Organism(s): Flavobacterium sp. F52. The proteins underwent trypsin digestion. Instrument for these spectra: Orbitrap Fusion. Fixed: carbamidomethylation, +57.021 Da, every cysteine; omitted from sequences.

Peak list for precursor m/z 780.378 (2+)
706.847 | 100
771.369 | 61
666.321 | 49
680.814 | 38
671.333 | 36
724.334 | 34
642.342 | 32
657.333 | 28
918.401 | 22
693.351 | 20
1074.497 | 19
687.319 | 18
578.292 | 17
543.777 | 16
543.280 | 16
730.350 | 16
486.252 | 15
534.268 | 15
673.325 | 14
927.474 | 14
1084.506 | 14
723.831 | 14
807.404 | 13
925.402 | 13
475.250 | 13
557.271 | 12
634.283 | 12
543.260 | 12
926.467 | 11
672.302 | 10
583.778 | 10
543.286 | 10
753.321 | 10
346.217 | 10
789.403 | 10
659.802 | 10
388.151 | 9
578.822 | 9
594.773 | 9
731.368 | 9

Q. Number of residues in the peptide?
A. Length: 13 residues.

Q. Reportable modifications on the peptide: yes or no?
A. No reportable modification.

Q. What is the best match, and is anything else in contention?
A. IDKEGVFHTQWAE (0.99)

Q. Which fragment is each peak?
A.
486.252	b4
543.280	b5
578.292	b10^2
634.283	y5
642.342	b6
666.321	y11^2
671.333	b11^2
706.847	b12^2
723.831	y12^2
753.321	y6-H2O
771.369	prec-H2O^2
789.403	b7
918.401	y7
926.467	b8
1074.497	y9

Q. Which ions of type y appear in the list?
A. y5, y7, y9, y11 and y12.

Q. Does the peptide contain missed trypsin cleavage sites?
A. The count is 1, after K3.

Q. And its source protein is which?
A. 6-phosphogluconate dehydrogenase, decarboxylating (SAMN02927916_2314, A0ABY0LQD1, Flavobacterium anhuiense), residues 457 to 469 (shared; other genes: 1).

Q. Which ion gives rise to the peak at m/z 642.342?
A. The m/z 642.342 peak is b6, meaning the first 6 residues (IDKEGV), charge 1+.